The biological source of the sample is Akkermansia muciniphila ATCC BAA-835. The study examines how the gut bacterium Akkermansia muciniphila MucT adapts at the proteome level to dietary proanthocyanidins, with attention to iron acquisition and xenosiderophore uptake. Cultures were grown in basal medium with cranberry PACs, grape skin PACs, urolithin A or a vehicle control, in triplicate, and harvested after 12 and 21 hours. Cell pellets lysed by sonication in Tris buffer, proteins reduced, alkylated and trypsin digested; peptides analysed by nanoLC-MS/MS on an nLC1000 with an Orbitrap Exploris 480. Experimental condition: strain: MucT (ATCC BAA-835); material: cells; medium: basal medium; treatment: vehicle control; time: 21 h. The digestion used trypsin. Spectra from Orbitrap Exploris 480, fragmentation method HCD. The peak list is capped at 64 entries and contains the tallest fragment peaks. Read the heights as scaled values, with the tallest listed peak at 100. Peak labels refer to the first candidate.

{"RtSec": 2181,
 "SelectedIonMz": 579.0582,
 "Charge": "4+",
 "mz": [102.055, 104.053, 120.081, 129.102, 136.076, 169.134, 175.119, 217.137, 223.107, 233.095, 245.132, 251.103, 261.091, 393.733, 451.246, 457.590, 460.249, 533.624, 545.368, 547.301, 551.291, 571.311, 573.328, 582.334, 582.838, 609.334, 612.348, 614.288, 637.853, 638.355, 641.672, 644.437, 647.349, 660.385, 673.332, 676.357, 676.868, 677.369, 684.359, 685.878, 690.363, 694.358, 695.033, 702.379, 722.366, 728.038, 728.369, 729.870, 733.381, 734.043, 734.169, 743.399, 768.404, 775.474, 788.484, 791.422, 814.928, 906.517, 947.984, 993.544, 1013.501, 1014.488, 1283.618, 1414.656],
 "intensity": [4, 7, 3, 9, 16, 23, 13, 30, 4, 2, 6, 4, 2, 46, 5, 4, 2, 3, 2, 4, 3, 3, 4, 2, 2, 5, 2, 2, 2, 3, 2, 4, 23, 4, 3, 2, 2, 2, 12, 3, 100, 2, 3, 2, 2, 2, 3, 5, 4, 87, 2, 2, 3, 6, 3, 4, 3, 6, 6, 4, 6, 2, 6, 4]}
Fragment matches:
y1	175.119
y4	460.249
y7^2	393.733
y8^2	451.246
y10^2	551.291
y12^2	685.878
y12^3	457.590
y13^2	743.399
y14^3	533.624
y16^3	609.334
y17^3	647.349
y18^3	690.363
y19^3	734.043
b2	245.132
y9-17	1013.501
y12-18^2	676.868
y12-17^2	677.369
y14-17^2	791.422
a2	217.137
int ME-28	233.095
int ME	261.091
imm(E)	102.055
imm(M)	104.053
Proposed sequence: IMENNLLDRLAEDGRLGIDR
Match confidence: 0.99
Runners-up: none found
Modified residues: none
Formula: C96H165N31O33S
Calculated monoisotopic mass: 2312.1907 Da
Matched intensity: 67%
Bond coverage: 12 of 19
Protein: Adenylosuccinate lyase (Amuc_1941, B2UNN8)
Taxon: Akkermansia muciniphila
Probably co-isolated: YSMMVTLLAK, 2+, precursor 578.81. Ions: b2 251.103, y5 545.368, y6 644.437, y7 775.474, y8 906.517, y9 993.544